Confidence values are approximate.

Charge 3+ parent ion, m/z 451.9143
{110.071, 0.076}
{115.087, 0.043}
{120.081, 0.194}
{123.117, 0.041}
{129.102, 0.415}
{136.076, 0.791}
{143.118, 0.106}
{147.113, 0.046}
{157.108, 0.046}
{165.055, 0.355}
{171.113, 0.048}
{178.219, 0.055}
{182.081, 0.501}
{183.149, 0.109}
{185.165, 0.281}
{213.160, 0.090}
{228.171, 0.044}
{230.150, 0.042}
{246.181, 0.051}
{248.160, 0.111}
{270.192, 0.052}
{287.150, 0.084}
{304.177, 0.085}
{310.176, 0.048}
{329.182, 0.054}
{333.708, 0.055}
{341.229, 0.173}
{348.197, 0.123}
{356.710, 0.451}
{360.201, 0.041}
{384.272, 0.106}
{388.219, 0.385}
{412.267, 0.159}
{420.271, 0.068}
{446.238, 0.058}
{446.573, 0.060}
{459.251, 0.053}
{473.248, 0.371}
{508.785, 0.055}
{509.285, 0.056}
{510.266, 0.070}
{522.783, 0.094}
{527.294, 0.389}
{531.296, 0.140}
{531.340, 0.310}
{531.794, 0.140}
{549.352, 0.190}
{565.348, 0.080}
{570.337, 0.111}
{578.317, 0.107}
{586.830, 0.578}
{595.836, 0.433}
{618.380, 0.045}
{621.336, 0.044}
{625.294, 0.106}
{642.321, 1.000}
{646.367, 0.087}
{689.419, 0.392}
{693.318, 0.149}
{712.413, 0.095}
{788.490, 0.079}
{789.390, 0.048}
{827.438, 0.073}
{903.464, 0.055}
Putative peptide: RLAADDFRVKY
Estimated probability: 99%
Mods: none
Formula: C61H96N18O17
Precursor mass error: +0.7 ppm
Backbone bonds with an ion: 9 of 10
Taxon: Homo sapiens
Precursor neutral mass: 1352.721 Da
Order not fixed by the main ion series: R1-L2
Fragment annotation:
mz,ion
120.08,imm(F)
136.08,imm(Y)
182.08,y1
228.17,int(VK)
270.19,b2
304.18,int(FR)
310.18,y2
341.23,b3
348.20,y5-NH3++
356.71,y5++
384.27,a4
412.27,b4
446.24,precursor-NH3+++
446.57,precursor-NH3+++ isotope
473.25,b8++
509.29,b5-H2O
510.27,b5-NH3
522.78,b9++
527.29,b5
531.34,int(FRVK)
565.35,y4
578.32,b10-NH3++
586.83,b10++
625.29,b6-NH3
642.32,b6
712.41,y5
789.39,b7
827.44,y6

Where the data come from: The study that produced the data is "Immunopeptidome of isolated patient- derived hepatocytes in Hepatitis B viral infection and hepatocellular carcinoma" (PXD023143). Sample origin: Homo sapiens. Sample details: extract: HLA-I bound peptides (immunoprecipitation). The spectra come from peptides that were not subjected to protease digestion. The measurements used Orbitrap Fusion Lumos as the mass spectrometer and HCD for fragmentation.